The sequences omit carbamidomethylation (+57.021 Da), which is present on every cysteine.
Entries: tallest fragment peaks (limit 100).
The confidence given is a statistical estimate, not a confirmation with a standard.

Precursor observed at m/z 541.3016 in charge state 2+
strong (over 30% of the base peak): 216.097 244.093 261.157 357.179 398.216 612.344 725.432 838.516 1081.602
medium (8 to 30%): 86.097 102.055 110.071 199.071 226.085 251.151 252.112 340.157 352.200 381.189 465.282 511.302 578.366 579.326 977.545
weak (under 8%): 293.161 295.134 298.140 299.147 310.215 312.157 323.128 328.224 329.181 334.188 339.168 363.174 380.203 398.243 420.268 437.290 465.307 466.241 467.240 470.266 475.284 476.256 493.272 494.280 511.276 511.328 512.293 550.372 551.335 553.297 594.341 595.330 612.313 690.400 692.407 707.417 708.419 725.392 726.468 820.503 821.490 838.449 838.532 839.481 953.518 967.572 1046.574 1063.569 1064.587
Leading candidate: NELLTLHNK - confident
Formula: C47H80N14O15
Precursor mass error: -3.8 ppm
Share of listed intensity explained: 81%
Stretches of unproven order: N8-K9
Fragment matches: imm(L/I) 86.097, imm(E) 102.055, imm(H) 110.071, a2 216.097, b2-H2O 226.085, b2 244.093, int LH 251.151, int HN 252.112, y2 261.157, int LLT-H2O 310.215, int LLT 328.224, a3 329.181, int TLH-H2O 334.188, b3-H2O 339.168, b3-NH3 340.157, int TLH 352.200, b3 357.179, y3-H2O 380.203, y3-NH3 381.189, y3 398.216, int LTLH 465.282, int TLHN 466.241, b4 470.266, y8-H2O²⁺ 475.284, y4-NH3 494.280, y4 511.302, b5-H2O 553.297, y5-H2O 594.341, y5-NH3 595.330, y5 612.344, y6-H2O 707.417, y6 725.432, y7-H2O 820.503, y7-NH3 821.490, y7 838.516, y8 967.572, precursor 1081.602

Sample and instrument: Origin (species): Schistosoma haematobium. The sample: run type: fraction series; strain: Egyptian strain; extract: OFFGEL fraction, trypsin digest; fraction: 14. The proteins underwent trypsin digestion. Spectra from TripleTOF 5600.